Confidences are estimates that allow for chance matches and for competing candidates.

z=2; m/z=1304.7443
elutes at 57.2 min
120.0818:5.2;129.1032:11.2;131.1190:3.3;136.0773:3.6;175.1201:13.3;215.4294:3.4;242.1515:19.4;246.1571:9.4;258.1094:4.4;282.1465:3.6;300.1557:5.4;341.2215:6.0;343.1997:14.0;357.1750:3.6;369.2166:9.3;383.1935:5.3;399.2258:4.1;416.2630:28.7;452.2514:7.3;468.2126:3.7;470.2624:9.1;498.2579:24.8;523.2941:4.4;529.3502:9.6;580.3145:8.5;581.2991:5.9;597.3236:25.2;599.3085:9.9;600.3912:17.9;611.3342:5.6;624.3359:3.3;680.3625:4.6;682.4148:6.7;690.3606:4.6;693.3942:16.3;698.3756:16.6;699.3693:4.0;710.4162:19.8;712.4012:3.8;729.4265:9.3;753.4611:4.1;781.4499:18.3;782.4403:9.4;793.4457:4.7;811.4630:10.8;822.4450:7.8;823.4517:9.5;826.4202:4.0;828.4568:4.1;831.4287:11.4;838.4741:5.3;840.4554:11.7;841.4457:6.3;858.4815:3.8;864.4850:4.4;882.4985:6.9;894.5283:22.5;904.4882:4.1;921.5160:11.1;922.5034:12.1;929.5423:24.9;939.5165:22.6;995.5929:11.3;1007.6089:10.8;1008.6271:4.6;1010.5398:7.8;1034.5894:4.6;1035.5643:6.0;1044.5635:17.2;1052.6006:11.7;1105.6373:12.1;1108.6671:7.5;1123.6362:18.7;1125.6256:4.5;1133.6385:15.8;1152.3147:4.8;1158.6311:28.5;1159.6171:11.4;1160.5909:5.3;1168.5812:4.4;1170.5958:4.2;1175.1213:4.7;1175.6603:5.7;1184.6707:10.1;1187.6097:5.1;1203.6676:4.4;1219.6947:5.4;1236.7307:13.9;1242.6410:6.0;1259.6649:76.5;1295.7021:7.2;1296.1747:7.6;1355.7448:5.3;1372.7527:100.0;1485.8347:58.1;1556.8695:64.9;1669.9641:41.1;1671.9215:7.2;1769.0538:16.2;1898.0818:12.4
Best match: LQTPTGLEVLAIITNDSLEALGLAR
Confidence in the match: 0.99
Modified residues: none | Formula: C115H198N30O38 | Theoretical neutral mass: 2607.4483 Da | Precursor error: +9.9 ppm | Backbone bonds with an ion: 19 of 24 | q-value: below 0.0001 | Source protein: Molybdenum-pterin binding domain protein/site-specific recombinase, phage integrase family (DVU_0771, Q72E08) | Residues whose order the peaks leave open: L1-Q2, P4-T5, G6-L7, S17-L18, G22-L23
Identified fragments: 175.1201 y1 | 246.1571 y2 | 416.2630 y4 | 529.3502 y5 | 600.3912 y6 | 729.4265 y7 | 929.5423 y9 | 1044.5635 y10 | 1158.6311 y11 | 1259.6649 y12 | 1372.7527 y13 | 1485.8347 y14 | 1556.8695 y15 | 1669.9641 y16 | 1898.0818 y18 | 1034.5894 y20++ | 1133.6385 y22++ | 242.1515 b2 | 343.1997 b3 | 840.4554 b8 | 939.5165 b9 | 1052.6006 b10 | 1123.6362 b11 | 1236.7307 b12 | 712.4012 y7-NH3 | 1242.6410 y12-NH3 | 1175.6603 y23-NH3++ | 523.2941 b5-H2O | 580.3145 b6-H2O | 581.2991 b6-NH3 | 693.3942 b7-H2O | 822.4450 b8-H2O | 921.5160 b9-H2O | 922.5034 b9-NH3 | 1035.5643 b10-NH3 | 1105.6373 b11-H2O | 1219.6947 b12-NH3 | 282.1465 internal TPT-H2O | 300.1557 internal TPT | 369.2166 internal PTGL | 399.2258 internal GLEV | 498.2579 internal PTGLE | 597.3236 internal PTGLEV

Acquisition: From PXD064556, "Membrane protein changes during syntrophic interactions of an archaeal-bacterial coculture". Organisms in this study: Nitratidesulfovibrio vulgaris str. Hildenborough and Methanococcus maripaludis S2. Digestion: trypsin. Instrument: Orbitrap Exploris 480; fragmentation: HCD.